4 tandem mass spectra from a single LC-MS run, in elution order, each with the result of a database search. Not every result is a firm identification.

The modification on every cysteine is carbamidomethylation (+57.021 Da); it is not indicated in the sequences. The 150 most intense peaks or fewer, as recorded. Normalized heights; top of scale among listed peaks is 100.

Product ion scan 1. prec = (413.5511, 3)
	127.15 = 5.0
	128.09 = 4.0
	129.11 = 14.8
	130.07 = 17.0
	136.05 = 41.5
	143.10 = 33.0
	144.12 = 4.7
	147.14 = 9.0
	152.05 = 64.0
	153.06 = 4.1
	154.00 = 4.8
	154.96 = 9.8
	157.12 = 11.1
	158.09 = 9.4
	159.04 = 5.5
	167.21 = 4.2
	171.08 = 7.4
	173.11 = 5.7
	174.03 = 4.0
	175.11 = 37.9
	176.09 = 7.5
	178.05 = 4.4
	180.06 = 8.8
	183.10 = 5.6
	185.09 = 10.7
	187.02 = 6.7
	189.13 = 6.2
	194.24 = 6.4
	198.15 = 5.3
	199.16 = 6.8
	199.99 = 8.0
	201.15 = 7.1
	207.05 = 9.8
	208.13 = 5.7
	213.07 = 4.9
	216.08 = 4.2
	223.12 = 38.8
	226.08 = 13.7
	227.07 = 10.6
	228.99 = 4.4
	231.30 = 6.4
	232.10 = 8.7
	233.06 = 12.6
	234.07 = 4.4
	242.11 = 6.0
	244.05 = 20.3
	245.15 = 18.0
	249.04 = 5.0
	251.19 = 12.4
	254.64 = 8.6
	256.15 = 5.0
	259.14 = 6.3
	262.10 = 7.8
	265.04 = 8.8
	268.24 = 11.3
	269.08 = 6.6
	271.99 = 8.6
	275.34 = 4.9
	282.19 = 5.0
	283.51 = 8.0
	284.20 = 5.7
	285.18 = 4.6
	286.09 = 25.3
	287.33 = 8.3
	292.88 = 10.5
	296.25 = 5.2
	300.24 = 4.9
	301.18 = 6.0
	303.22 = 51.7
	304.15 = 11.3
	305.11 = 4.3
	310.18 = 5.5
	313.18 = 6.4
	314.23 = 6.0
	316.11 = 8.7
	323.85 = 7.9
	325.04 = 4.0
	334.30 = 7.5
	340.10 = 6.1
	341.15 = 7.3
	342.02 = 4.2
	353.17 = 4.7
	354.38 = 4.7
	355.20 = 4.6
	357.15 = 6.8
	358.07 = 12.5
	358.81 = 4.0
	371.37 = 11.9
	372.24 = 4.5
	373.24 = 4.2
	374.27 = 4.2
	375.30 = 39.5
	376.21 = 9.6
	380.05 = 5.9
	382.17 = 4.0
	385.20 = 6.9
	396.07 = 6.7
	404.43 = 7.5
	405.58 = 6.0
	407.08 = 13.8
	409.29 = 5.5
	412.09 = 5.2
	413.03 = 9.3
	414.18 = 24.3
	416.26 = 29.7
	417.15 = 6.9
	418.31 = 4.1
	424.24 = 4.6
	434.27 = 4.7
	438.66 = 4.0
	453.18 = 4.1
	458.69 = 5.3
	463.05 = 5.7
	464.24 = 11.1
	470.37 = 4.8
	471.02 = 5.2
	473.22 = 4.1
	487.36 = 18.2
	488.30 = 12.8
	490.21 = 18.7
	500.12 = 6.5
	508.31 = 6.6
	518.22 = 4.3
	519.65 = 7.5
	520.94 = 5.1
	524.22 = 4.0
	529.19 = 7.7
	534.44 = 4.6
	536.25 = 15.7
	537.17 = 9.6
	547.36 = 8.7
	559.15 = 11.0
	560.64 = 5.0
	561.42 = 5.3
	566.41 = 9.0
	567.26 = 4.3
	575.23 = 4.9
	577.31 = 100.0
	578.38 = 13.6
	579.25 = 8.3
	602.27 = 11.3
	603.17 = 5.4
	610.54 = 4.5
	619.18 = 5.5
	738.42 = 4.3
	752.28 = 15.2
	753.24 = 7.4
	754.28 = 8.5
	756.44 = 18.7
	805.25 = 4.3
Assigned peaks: y2++ at 152.05, y2 at 303.22, Y immonium at 136.05, y1 at 175.11, y3 at 416.26, y2-NH3 at 286.09, b2 or y4++ at 244.05, y4 at 487.36, b4 at 536.25, b6 at 752.28, b3 at 407.08, b2-H2O at 226.08, y5 at 602.27, y1-H2O at 157.12, b6 isotope at 753.24, y3 isotope at 417.15, y5 isotope at 603.17
Peptide call: TK(me)YETDAIQR
Estimated probability: 85%
Modified residues: methylation on K2 | Calculated mass: 1237.6303 Da | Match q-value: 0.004 | Neutral mass: 1237.631 Da | Order not shown by the fragments: T1-Y3

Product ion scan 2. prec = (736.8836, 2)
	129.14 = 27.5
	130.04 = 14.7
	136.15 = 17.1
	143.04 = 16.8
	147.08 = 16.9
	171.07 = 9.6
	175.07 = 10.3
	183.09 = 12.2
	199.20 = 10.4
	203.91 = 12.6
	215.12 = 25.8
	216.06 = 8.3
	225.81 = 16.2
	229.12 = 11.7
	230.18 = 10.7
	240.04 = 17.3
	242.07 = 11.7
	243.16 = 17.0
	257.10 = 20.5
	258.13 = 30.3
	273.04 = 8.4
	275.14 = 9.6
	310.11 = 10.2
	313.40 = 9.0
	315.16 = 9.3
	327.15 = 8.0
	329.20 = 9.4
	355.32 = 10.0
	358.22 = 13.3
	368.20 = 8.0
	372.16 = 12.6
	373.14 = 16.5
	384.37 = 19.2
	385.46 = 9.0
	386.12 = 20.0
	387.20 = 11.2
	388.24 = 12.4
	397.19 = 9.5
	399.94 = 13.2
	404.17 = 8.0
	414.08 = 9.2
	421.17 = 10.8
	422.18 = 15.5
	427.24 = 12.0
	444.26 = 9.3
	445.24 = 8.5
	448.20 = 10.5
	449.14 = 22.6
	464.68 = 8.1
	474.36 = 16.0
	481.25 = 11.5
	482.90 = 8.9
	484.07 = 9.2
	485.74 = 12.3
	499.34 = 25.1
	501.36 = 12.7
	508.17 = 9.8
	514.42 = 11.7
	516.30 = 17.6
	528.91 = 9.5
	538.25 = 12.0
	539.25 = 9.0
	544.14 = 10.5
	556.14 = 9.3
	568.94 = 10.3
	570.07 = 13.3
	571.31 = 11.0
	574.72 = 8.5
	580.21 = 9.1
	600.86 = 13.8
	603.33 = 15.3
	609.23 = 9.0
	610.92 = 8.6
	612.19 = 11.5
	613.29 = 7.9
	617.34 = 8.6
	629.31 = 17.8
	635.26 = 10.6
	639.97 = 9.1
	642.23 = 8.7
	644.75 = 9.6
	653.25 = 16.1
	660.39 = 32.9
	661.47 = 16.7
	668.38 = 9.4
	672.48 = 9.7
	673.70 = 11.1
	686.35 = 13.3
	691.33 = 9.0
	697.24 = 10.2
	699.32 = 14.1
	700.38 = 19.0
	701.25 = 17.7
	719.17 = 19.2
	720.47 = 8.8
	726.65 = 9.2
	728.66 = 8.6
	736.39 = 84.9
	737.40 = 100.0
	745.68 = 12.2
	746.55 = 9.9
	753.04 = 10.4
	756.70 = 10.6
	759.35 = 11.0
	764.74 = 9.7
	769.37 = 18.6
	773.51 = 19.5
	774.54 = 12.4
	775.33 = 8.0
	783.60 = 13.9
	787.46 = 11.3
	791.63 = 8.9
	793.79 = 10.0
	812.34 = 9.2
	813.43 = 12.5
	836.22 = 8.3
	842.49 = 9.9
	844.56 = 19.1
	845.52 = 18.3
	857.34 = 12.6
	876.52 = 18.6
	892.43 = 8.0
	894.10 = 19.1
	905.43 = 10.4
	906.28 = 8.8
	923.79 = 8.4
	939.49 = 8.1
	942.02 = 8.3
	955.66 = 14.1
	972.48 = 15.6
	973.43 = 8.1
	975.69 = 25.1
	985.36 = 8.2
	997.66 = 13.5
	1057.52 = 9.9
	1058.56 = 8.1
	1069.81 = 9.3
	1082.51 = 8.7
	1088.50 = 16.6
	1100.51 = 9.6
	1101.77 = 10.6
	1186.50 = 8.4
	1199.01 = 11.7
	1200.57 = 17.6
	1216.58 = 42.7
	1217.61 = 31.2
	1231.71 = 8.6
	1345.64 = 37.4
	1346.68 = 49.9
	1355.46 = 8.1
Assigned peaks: none
Peptide call: no confident match
Neutral mass: 1471.753 Da

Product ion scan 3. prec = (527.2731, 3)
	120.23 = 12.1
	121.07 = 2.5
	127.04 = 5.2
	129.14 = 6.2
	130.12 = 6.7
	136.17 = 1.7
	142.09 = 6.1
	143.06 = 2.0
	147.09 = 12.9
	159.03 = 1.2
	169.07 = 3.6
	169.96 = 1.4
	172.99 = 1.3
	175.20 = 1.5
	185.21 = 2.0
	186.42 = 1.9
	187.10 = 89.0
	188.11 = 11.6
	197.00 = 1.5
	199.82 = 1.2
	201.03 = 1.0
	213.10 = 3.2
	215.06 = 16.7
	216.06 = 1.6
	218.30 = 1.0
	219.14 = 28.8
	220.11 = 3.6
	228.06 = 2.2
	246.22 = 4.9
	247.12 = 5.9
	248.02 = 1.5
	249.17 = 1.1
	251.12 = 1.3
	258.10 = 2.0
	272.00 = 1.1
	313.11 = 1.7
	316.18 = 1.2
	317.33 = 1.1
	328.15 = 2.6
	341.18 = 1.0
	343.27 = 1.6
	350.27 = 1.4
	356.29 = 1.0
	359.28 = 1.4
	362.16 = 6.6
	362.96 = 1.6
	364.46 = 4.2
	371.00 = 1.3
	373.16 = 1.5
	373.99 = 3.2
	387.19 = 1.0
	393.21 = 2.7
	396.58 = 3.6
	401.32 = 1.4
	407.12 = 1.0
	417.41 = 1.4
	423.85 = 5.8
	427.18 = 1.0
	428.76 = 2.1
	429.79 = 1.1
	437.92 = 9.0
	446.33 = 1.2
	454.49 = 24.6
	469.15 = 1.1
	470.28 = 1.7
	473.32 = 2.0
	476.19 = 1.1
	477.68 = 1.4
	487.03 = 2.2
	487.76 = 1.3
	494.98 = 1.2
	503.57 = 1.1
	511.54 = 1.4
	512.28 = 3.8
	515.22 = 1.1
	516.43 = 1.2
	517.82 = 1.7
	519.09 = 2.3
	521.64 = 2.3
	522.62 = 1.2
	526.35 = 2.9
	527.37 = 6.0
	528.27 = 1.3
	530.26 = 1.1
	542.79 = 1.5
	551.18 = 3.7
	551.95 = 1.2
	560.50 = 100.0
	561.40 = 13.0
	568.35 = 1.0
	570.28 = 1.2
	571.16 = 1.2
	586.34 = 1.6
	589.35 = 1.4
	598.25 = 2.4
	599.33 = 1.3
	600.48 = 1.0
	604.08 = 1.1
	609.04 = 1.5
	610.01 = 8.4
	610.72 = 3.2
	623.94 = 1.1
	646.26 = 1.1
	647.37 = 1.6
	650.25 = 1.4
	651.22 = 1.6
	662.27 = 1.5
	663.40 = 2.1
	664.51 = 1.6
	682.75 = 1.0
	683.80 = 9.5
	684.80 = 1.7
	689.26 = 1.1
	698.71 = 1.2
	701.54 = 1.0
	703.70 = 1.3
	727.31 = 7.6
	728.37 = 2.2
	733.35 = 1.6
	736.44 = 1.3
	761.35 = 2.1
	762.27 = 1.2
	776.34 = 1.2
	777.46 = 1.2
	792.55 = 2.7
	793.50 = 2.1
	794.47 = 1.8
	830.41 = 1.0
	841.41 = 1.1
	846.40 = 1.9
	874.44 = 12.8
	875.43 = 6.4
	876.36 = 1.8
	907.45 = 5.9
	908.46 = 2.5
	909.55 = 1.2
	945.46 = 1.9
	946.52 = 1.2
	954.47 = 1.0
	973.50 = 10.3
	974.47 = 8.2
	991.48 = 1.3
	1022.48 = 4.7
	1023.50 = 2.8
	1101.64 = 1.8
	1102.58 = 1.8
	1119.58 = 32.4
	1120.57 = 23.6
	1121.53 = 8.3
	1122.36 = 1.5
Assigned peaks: y9++ at 560.50, a2 at 187.10, y9 at 1119.58, y7++ at 454.49, y9 isotope at 1120.57, b2 at 215.06, y1 at 147.09, F immonium at 120.23, y11++ at 683.80, y10++ at 610.01, y1-NH3 at 130.12, b3 at 362.16, y1-H2O at 129.14, y7 at 907.45, y2 at 246.22, y8 at 1022.48, y8 isotope at 1023.50, y6 at 792.55, y3 at 393.21, y7 isotope at 908.46, b3 isotope at 362.96
Peptide call: DVFVPDDKQE(me)FVK
Estimated probability: 55%
Alternative assignments: DVFVPDDK(me)QEFVK (confidence 30%)
Protein match: Myosin-7 (MYH7, P12883) | Neutral mass: 1578.797 Da

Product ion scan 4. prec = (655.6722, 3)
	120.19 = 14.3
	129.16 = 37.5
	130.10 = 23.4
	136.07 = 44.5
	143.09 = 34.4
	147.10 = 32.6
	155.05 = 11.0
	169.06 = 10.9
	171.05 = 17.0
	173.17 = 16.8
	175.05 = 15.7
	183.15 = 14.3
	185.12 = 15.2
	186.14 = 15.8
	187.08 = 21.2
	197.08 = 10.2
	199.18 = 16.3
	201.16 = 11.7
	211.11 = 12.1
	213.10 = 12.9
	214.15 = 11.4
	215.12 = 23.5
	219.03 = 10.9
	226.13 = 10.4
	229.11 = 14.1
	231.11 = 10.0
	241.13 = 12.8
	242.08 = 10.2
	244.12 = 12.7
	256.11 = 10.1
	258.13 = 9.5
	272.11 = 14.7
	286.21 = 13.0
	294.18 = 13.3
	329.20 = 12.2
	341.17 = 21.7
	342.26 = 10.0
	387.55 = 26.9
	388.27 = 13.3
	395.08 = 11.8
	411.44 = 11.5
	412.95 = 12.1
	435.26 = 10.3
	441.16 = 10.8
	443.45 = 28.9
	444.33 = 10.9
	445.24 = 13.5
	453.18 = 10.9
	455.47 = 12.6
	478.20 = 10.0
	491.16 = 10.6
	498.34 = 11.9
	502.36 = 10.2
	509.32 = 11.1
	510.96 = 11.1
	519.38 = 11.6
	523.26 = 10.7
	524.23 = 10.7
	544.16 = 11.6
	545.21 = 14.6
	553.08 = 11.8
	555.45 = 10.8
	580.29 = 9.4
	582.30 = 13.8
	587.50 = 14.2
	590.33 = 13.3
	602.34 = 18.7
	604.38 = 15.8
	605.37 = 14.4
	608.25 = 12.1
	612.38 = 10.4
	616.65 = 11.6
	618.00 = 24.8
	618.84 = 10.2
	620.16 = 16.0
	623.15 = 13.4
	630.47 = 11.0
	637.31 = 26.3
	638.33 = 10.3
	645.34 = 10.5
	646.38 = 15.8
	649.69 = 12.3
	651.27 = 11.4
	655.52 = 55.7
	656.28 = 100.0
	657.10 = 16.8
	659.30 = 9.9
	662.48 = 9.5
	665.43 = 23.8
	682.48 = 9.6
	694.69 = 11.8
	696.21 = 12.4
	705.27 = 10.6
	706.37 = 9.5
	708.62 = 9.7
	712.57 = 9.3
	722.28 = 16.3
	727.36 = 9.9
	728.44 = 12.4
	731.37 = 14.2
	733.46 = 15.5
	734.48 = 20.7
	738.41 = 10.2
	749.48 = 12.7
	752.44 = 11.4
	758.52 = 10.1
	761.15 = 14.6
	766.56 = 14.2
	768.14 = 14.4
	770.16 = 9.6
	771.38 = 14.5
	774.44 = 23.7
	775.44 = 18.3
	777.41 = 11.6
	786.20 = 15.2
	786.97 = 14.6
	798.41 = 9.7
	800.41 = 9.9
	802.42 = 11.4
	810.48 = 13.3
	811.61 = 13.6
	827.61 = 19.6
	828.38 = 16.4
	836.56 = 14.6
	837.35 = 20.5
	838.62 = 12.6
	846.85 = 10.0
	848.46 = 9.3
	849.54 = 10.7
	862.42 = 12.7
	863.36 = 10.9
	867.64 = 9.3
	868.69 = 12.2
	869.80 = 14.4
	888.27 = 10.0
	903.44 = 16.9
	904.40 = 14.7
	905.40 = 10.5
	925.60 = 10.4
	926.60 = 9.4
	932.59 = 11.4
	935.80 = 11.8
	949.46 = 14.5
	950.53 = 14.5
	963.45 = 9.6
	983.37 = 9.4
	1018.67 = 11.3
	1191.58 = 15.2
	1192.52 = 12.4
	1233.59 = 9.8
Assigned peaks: Y immonium at 136.07, y1 at 147.10, y5 at 637.31, y6 at 774.44, y7 at 903.44, b5 at 604.38, b6 at 733.46, b13++ at 786.20, b10 at 1191.58, b14++ at 836.56, b8 at 949.46, F immonium at 120.19, y2 at 294.18, b7 at 862.42, b10 isotope at 1192.52, y3 at 395.08, b4 at 441.16, y5 isotope at 638.33, b2 at 256.11, y13++ at 798.41
Peptide call: LK(me)NAYEESLEHLETFK
Estimated probability: 65%
Alternative assignments: LKNAYE(me)ESLEHLETFK (confidence 20%)
Neutral mass: 1963.995 Da

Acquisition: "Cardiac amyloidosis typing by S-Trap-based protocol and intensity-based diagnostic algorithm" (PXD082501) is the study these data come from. Species of origin: Homo sapiens. Digestion was done with trypsin. Acquisition details: instrument Orbitrap Fusion, fragmentation HCD. Expect fragment mass errors of up to 0.5 m/z.